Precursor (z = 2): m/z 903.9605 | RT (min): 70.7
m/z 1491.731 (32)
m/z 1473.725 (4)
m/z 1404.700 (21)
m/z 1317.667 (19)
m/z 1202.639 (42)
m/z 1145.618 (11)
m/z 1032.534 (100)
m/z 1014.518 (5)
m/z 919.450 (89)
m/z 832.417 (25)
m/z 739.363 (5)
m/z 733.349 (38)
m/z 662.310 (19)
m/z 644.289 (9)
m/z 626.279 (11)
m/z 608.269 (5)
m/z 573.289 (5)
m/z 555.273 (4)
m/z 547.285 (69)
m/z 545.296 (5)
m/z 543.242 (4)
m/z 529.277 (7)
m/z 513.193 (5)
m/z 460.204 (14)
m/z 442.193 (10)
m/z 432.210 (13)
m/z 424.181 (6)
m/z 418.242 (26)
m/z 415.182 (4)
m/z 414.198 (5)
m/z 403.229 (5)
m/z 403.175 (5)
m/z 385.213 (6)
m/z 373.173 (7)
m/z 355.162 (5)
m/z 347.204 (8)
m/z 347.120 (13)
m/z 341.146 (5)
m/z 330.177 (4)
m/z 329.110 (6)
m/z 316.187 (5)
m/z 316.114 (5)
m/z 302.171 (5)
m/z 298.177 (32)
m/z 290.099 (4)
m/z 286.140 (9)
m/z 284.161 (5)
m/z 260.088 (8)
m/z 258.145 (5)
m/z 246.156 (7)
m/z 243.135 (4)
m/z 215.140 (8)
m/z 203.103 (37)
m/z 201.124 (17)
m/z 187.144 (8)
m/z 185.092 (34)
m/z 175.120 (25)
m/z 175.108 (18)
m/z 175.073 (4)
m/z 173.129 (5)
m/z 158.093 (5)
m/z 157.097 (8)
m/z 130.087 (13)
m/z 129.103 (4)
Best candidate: TTISSDGIISVADEATAR (confidence 99%)
Error: +3.2 ppm | Intensity explained: 81% | Bond coverage: 14 of 17 | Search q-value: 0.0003 | From protein: Flagellar M-ring protein FliF (fliF, Q73NE0) | Residues: 78-95 | Residues the ladder does not order: G7-I8, A12-D13
Matched peaks: 1032.534 (y(10)) | 919.450 (y(9)) | 547.285 (y(5)) | 1202.639 (y(12)) | 733.349 (y(7)) | 203.103 (b(2)) | 185.092 (b(2)-H2O) | 298.177 (b(3)-H2O) | 1491.731 (y(15)) | 418.242 (y(4)) | 832.417 (y(8)) | 175.120 (y(1)) | 1404.700 (y(14)) | 1317.667 (y(13)) | 175.108 (a(2)) | 201.124 (IS internal) | 347.120 (SSDG internal) | 644.289 (b(7)-H2O) | 286.140 (DGI internal) | 347.204 (y(3)) | 187.144 (TI-CO internal) | 215.140 (TI internal) | 260.088 (SDG internal) | 246.156 (y(2)) | 529.277 (y(5)-H2O) | 373.173 (SDGI internal) | 385.213 (b(4)-H2O) | 1014.518 (y(10)-H2O) | 316.114 (ADE internal) | 258.145 (SVA internal) | 173.129 (IS-CO internal) | 316.187 (b(3)) | 302.171 (TIS internal) | 284.161 (TIS-H2O internal) | 158.093 (y(1)-NH3) | 415.182 (VADE internal) | 175.073 (SS internal) | 330.177 (y(3)-NH3) | 1473.725 (y(15)-H2O) | 290.099 (SSD internal)

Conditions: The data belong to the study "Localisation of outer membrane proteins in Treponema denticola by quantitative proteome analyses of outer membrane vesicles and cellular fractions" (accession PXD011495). This one is from Treponema denticola ATCC 35405. Sample details: strain: ATCC 35405. Digestion was done with trypsin. Instrument: Q Exactive, HCD.